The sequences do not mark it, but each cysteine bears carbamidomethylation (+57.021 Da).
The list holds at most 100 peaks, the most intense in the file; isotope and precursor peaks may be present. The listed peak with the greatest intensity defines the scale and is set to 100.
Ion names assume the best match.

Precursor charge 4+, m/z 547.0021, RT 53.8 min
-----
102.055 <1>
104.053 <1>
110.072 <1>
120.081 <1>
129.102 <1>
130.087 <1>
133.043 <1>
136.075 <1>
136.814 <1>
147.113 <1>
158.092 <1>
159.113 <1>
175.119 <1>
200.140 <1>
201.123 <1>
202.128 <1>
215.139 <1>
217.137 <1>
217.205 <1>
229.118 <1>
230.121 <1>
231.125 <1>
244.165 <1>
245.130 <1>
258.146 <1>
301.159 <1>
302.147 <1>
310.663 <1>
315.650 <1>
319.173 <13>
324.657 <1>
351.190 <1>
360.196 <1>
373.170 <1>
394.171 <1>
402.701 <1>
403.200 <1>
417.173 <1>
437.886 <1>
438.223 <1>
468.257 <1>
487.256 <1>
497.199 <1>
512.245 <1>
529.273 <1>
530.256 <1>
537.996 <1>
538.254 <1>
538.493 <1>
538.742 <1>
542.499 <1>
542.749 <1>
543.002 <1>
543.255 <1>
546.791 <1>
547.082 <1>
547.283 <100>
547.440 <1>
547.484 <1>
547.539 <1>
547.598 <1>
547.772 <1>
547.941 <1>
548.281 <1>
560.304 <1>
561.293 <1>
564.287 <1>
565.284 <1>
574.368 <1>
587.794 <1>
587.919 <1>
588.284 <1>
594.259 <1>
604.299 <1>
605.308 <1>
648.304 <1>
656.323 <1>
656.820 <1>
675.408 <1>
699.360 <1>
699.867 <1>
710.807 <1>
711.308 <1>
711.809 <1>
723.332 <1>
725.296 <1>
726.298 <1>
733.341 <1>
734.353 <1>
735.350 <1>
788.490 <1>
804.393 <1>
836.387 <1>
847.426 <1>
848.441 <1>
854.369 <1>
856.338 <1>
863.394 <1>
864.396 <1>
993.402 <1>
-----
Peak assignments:
147.113: y1 +K
394.171: y3 +CS
594.259: y5 +AE
725.296: y6 +M
856.338: y7 +M
993.402: y8 +H
497.199: y8++
710.807: y12++
129.102: y1-H2O
130.087: y1-NH3
863.394: y15-H2O++
648.304: b6-H2O
324.657: b6-H2O++
804.393: b8-H2O
402.701: b8-H2O++
587.794: b11-H2O++
588.284: b11-NH3++
656.323: b12-H2O++
102.055: a1
542.499: precursor-H2O++++
542.749: precursor-NH3++++
373.170: internal SVGE
104.053: immonium M
110.072: immonium H
133.043: immonium C(cam)
403.200: b8-H2O++ iso1
543.002: precursor-NH3++++ iso1
543.255: precursor-NH3++++ iso2
656.820: b12-H2O++ iso1
711.308: y12++ iso1
711.809: y12++ iso2
726.298: y6 iso1
Ranked matches:
#1 EPSKHSVGELQHMMAECSK (good, 90%)
PTMs: only the fixed ones
Chemical formula: C89H145N27O31S3
Error: +1.4 ppm
Intensity explained: 9%
Protein: Carnitine O-palmitoyltransferase 2, mitochondrial (Cpt2, P52825)
Species: Mus musculus
Residues the ladder does not order: E1-V7, G8-Q11, A15-E16, C17-S18

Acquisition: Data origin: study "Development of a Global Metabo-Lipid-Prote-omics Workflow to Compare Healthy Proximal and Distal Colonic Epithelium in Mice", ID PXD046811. The biological source of the sample is Mus musculus. Conditions of this sample: genotype: wild type; health: healthy. Digestion enzyme: trypsin. The instrument in this experiment was Q Exactive HF-X; ions were fragmented by HCD.